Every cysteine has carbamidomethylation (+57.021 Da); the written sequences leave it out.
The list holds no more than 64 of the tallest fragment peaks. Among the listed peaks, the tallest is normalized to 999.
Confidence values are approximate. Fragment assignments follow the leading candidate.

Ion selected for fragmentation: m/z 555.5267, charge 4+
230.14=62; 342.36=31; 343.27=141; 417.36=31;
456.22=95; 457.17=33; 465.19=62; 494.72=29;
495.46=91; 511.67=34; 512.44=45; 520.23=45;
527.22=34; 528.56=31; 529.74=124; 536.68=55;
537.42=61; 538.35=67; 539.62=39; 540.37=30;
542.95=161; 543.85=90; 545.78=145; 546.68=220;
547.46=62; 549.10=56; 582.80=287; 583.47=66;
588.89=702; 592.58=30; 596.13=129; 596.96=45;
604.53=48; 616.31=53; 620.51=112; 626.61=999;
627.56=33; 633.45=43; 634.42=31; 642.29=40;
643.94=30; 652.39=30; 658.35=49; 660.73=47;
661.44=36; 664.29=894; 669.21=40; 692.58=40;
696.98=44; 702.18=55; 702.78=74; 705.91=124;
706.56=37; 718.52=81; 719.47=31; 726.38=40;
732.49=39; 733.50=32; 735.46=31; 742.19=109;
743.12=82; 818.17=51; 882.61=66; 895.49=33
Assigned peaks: y13+++ (545.78), y14++ +E (882.61), y14+++ (588.89), y15+++ +I (626.61), y16+++ +L (664.29), b2 +ND (230.14), b3 +L (343.27), b4 +I (456.22), b4 M+1 (457.17)
Likeliest peptide: NDLIETMNNLKDWMKPEK
Confidence: 95%
Mods: none; Theoretical neutral mass: 2218.0762 Da; Precursor mass error: +0.7 ppm; Explained intensity: 48%; Bonds covered: 4 of 17; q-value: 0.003; Measured neutral mass: 2218.078 Da; Residues the ladder does not order: N1-D2, T6-K18

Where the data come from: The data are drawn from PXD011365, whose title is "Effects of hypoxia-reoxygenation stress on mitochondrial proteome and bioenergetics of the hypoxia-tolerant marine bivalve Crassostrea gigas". Source species: Magallana gigas. Protein digestion was performed with trypsin. MS2 resolution: low (0.5 m/z tolerance).